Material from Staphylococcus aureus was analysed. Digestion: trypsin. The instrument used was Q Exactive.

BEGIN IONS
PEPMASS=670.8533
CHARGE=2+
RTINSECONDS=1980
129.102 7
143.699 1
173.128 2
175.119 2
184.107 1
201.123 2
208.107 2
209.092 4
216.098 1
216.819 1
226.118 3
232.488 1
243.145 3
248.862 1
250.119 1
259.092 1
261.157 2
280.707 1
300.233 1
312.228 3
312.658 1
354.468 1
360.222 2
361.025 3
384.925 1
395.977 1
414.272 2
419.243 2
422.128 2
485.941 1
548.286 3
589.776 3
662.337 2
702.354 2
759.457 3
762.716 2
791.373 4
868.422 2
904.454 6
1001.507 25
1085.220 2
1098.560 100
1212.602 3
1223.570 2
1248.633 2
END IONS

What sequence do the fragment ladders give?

Precursor: m/z 670.8533; charge: 2+; neutral mass: 1339.692 Da.

y ladder, starting at 19.018 for water plus a proton, read from the C-terminus:
y1 175.119: +156.101 = R
y3 419.243: +244.124 = possibly F + P, or L/I + M (order not shown)
y4 548.286: +129.043 = E
y6 791.373: +243.087 = possibly D + Q, or E + N, or G + W (order not shown)
y7 904.454: +113.081 = L/I
y8 1001.507: +97.053 = P
y9 1098.560: +97.053 = P
y10 1212.602: +114.042 = N
Step from the last y ion to MH+: 128.10 = K

That gives KNPPL[243.087]E[244.124]R; these steps do not settle the rest. Leu and Ile weigh the same, so both are written L.

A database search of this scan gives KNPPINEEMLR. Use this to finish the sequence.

The gap of 243.087 is NE, calculated 243.086.
The gap of 244.124 is ML, calculated 244.125.
Its calculated mass is 1339.692 Da, and the precursor gives 1339.692.

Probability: 99%
Assignments: y1 (175.12), b2-NH3 (226.12), b2 (243.15), int. EE (259.09), y3 (419.24), y4 (548.29), precursor-NH3++ (662.34), y6 (791.37), y7 (904.45), y8 (1001.51), y9 (1098.56), y10 (1212.60)